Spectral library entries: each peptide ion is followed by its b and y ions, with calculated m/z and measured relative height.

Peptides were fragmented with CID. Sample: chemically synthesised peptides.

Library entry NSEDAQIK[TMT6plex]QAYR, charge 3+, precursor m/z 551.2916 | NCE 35
175.119/67 "y1"
202.082/27 "b2"
331.125/40 "b3"
338.182/40 "y2"
409.219/54 "y3"
446.152/13 "b4"
447.772/149 "y5(2+)"
504.314/999 "y6(2+)"
517.189/27 "b5"
537.278/310 "y4"
568.343/54 "y7(2+)"
603.861/108 "y8(2+)"
622.328/27 "b9(2+)"
657.846/27 "b10(2+)"
661.375/297 "y9(2+)"
725.896/405 "y10(2+)"
739.378/95 "b11(2+)"
769.412/40 "y11(2+)"
1007.620/13 "y6"

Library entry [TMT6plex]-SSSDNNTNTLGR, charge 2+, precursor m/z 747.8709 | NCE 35
317.202/69 "b1"
331.185/28 "y6(2+)"
345.224/69 "y3"
388.206/28 "y7(2+)"
404.234/111 "b2"
446.272/83 "y4"
491.266/55 "b3"
502.741/42 "y9(2+)"
546.257/28 "y10(2+)"
560.315/55 "y5"
589.773/42 "y11(2+)"
606.293/902 "b4"
661.363/97 "y6"
720.336/153 "b5"
775.406/55 "y7"
834.379/125 "b6"
889.449/999 "y8"
935.427/125 "b7"
1004.476/55 "y9"
1049.470/125 "b8"
1091.508/125 "y10"
1150.517/153 "b9"
1178.540/153 "y11"
1263.601/111 "b10"
1320.623/180 "b11"

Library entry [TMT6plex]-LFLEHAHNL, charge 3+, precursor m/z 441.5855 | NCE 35
246.145/74 "y2"
296.154/123 "y5(2+)"
343.254/25 "b1"
360.675/25 "y6(2+)"
383.204/37 "y3"
435.258/148 "b5(2+)"
454.241/74 "y4"
470.776/62 "b6(2+)"
490.323/123 "b2"
539.306/481 "b7(2+)"
591.300/99 "y5"
596.327/999 "b8(2+)"
603.407/136 "b3"
720.342/25 "y6"
732.449/160 "b4"
869.508/12 "b5"
940.545/74 "b6"

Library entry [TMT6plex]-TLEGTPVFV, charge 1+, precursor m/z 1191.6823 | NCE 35
444.302/70 "b2"
461.276/20 "y4"
573.345/300 "b3"
630.366/200 "b4"
731.414/999 "b5"
828.466/20 "b6"
861.472/20 "y8"
927.535/549 "b7"
1074.603/679 "b8"

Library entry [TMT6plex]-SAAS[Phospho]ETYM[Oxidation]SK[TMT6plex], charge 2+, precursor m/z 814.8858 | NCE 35
317.202/90 "b1"
376.276/470 "y1"
388.239/170 "b2"
437.731/50 "y5(2+)"
459.276/270 "b3"
463.308/200 "y2"
502.252/40 "y6(2+)"
585.751/110 "y7(2+)"
610.343/310 "y3"
621.270/60 "y8(2+)"
626.275/380 "b4"
656.788/110 "y9(2+)"
755.317/420 "b5"
773.406/999 "y4"
856.365/90 "b6"
874.454/300 "y5"
1003.497/400 "y6"
1019.428/60 "b7"
1166.464/80 "b8"
1170.495/120 "y7"
1241.532/50 "y8"
1253.496/50 "b9"
1312.569/60 "y9"

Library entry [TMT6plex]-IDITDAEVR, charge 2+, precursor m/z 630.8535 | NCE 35
274.187/659 "y2"
343.254/90 "b1"
458.281/410 "b2"
459.730/50 "y8(2+)"
474.267/879 "y4"
571.365/80 "b3"
589.294/20 "y5"
672.413/50 "b4"
690.342/60 "y6"
787.440/999 "b5"
803.426/320 "y7"
858.477/120 "b6"
918.453/170 "y8"
987.520/779 "b7"
1086.588/110 "b8"

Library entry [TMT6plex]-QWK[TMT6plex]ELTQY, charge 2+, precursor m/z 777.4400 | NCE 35
310.140/10 "y2"
358.229/100 "b1"
515.808/350 "b4(2+)"
544.308/40 "b2"
572.350/270 "b5(2+)"
622.874/340 "b6(2+)"
686.903/999 "b7(2+)"
901.566/40 "b3"
1010.572/80 "y6"
1030.609/70 "b4"
1143.693/80 "b5"
1196.651/140 "y7"
1244.740/60 "b6"

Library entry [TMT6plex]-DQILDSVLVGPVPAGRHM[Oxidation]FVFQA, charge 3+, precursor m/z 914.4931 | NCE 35
345.197/280 "b1"
365.182/160 "y3"
473.256/120 "b2"
526.261/80 "y8(2+)"
554.771/120 "y9(2+)"
586.340/360 "b3"
611.319/160 "y5"
638.816/360 "y11(2+)"
699.424/280 "b4"
736.877/360 "y13(2+)"
758.354/120 "y6"
765.388/519 "y14(2+)"
814.451/999 "b5"
871.464/440 "y16(2+)"
895.413/599 "y7"
901.483/400 "b6"
924.033/80 "b16(2+)"
964.514/280 "y18(2+)"
992.562/320 "b17(2+)"
1000.551/639 "b7"
1022.028/80 "y19(2+)"
1051.514/160 "y8"
1066.080/280 "b18(2+)"
1078.570/280 "y20(2+)"
1108.536/160 "y9"
1113.635/759 "b8"
1135.112/80 "y21(2+)"
1139.614/360 "b19(2+)"
1179.573/120 "y10"
1189.149/360 "b20(2+)"
1199.141/200 "y22(2+)"
1212.704/879 "b9"
1262.683/879 "b21(2+)"
1269.725/559 "b10"
1276.625/839 "y11"
1326.712/40 "b22(2+)"
1375.694/40 "y12"
1465.846/320 "b12"
1472.747/200 "y13"
1529.768/240 "y14"
1628.837/80 "y15"

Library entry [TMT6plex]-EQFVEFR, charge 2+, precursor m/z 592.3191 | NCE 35
175.119/50 "y1"
322.187/839 "y2"
359.213/100 "b1"
451.230/20 "y3"
487.271/100 "b2"
550.298/30 "y4"
634.340/170 "b3"
697.367/50 "y5"
733.408/250 "b4"
825.425/100 "y6"
862.451/999 "b5"
1009.519/110 "b6"

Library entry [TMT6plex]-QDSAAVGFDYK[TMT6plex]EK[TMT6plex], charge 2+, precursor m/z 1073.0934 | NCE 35
358.229/70 "b1"
376.276/120 "y1"
473.256/380 "b2"
505.318/40 "y2"
560.288/110 "b3"
631.325/180 "b4"
644.371/10 "y6(2+)"
672.882/40 "y7(2+)"
702.362/569 "b5"
722.416/50 "y8(2+)"
757.935/100 "y9(2+)"
793.453/40 "y10(2+)"
801.430/340 "b6"
820.938/50 "b11(2+)"
836.969/280 "y11(2+)"
858.452/170 "b7"
862.576/50 "y3"
885.459/180 "b12(2+)"
894.483/180 "y12(2+)"
1005.520/80 "b8"
1025.640/999 "y4"
1120.547/849 "b9"
1140.667/110 "y5"
1283.611/30 "b10"
1287.735/110 "y6"
1344.756/569 "y7"
1443.825/180 "y8"
1514.862/140 "y9"
1585.899/80 "y10"
1640.868/10 "b11"
1672.931/210 "y11"
1769.911/90 "b12"
1787.958/50 "y12"

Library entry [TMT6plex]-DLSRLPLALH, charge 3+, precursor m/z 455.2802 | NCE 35
156.077/100 "y1"
269.161/20 "y2"
345.197/30 "b1"
351.211/30 "b4(2+)"
407.753/10 "b5(2+)"
510.322/60 "y9(2+)"
512.821/40 "b7(2+)"
548.340/270 "b8(2+)"
550.335/20 "y5"
604.882/999 "b9(2+)"